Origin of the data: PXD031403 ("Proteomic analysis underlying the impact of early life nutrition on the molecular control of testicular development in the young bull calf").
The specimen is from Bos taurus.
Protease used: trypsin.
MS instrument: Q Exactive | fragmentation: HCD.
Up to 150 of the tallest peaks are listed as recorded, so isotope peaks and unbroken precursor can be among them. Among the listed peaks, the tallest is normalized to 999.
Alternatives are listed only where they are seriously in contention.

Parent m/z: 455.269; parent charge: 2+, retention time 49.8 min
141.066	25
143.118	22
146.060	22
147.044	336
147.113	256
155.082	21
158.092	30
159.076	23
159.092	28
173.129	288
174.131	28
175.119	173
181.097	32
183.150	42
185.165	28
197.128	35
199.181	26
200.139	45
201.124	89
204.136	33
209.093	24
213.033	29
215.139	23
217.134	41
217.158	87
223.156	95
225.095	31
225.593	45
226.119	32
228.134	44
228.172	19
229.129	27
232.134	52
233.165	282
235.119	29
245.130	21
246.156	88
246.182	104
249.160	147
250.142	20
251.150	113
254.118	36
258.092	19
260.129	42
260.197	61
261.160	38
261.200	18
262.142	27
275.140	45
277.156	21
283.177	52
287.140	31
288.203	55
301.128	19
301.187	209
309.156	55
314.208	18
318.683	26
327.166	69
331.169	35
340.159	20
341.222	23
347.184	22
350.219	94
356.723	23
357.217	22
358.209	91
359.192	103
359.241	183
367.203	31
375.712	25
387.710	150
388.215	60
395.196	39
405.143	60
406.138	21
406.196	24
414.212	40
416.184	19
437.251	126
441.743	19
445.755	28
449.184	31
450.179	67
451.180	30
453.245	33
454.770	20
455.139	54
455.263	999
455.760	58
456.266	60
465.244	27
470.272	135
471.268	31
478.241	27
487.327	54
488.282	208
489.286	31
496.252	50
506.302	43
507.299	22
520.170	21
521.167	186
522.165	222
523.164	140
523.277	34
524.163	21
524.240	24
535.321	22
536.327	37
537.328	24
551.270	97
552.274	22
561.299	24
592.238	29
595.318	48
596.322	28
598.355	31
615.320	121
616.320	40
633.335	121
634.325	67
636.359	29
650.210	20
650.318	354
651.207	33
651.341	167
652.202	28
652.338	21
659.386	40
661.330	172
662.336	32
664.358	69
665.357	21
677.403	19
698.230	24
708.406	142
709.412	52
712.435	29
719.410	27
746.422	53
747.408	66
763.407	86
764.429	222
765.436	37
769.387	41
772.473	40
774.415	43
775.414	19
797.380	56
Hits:
  HLNWIVK, probability 90%
Chemical formula: C44H68N12O9; Taxon: Bos taurus; Observed mass: 908.523 Da; Order not fixed by the main ion series: N3-W4
Peak identities: 147.113 y1, 246.182 y2, 659.386 y5, 772.473 y6, 251.150 b2, 551.270 b4, 664.358 b5, 228.172 y2-H2O, 347.184 b3-H2O, 223.156 a2, 523.277 a4, 636.359 a5, 159.092 imm W, 552.274 b4+i, 665.357 b5+i